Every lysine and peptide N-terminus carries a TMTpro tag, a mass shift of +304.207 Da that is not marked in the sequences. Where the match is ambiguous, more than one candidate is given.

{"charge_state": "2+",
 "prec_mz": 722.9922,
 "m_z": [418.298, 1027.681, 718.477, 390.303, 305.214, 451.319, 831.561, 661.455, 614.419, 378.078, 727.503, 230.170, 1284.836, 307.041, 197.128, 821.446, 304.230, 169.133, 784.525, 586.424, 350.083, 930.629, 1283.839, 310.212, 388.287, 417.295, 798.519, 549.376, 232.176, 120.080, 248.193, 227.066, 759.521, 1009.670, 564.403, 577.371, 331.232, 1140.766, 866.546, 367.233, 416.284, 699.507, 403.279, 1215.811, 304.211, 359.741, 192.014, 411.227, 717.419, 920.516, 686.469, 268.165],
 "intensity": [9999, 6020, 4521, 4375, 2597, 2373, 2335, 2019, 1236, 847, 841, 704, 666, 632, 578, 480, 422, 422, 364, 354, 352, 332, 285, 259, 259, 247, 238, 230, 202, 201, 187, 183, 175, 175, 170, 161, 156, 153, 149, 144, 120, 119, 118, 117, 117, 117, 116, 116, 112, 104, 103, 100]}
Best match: IPVIGPLK (confidence 99%)
Modified residues: only the fixed ones
Elemental formula: C57[13C]14H123N11[15N]4O15
Monoisotopic mass: 1443.9674 Da
Mass error: +1.7 ppm
Intensity explained: 83%
Bonds covered: 7 of 7
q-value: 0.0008
Source protein: Lysosomal phospholipase A and acyltransferase (Pla2g15, Q8VEB4)
Position in protein: 248-255
Order taken from the database: none
Peaks accounted for:
m/z 169.133: PV-CO internal
m/z 197.128: PV internal
m/z 268.165: IGP internal
m/z 305.214: tag ion
m/z 310.212: PVI internal
m/z 359.741: y4^2
m/z 367.233: PVIG internal
m/z 390.303: a1
m/z 416.284: y5^2
m/z 418.298: b1
m/z 451.319: y1
m/z 564.403: y2
m/z 577.371: PVIGPL internal
m/z 586.424: a3
m/z 614.419: b3
m/z 661.455: y3
m/z 699.507: a4
m/z 718.477: y4
m/z 727.503: b4
m/z 784.525: b5
m/z 831.561: y5
m/z 930.629: y6
m/z 1027.681: y7

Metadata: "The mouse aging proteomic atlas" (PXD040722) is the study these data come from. Source organism: Mus musculus. Recorded for this sample: strain: C57BL/6J; genotype: wild type; mixed in run: ages 6, 15, 24 and 30 months. Enzyme used for proteolysis: trypsin. The mass spectrometer used for acquisition was Orbitrap Fusion Lumos.